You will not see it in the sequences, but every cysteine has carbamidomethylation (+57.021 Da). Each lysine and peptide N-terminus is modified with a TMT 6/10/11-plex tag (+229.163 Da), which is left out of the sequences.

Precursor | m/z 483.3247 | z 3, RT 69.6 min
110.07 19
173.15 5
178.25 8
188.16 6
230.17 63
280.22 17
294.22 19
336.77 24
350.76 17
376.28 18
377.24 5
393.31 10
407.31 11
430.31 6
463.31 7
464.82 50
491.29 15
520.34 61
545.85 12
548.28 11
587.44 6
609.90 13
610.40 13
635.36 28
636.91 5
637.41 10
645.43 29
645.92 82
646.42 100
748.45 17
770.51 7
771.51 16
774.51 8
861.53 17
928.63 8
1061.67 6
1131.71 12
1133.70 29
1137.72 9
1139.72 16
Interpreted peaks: 376.28 [y1 +K]; 463.31 [y2 +S]; 520.34 [y3 +G]; 635.36 [y4 +D]; 748.45 [y5 +L]; 861.53 [y6 +L]; 587.44 [b1 +K]; 294.22 [b1^2]; 350.76 [b2^2 +L]; 407.31 [b3^2 +L]; 928.63 [b4 +D]; 464.82 [b4^2]; 230.17 [tag ion]
Ranking:
1) KLLDGSK, probability 99%
Modifications: only the fixed ones; Molecular formula: C57[13C]12H121N12[15N]3O17; Monoisotopic mass: 1446.9378 Da; Precursor mass error: +9.9 ppm; Matched intensity: 39%; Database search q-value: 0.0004; Protein match: Flagellin (Dhaf_4189, B8FTV4); Location: 134-140; Precursor neutral mass: 1446.952 Da; Specificity: one end was not made by the enzyme; Residues whose order the peaks leave open: none

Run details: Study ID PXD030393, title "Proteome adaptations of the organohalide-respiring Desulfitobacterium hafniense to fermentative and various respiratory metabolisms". Species: Desulfitobacterium hafniense DCB-2. Sample details: strain: DCB-2; material: cells; extract: OFF-Gel peptide fraction; fraction: 11. Proteins were cut into peptides with trypsin. Note that the data were acquired on Orbitrap Fusion Lumos with HCD fragmentation.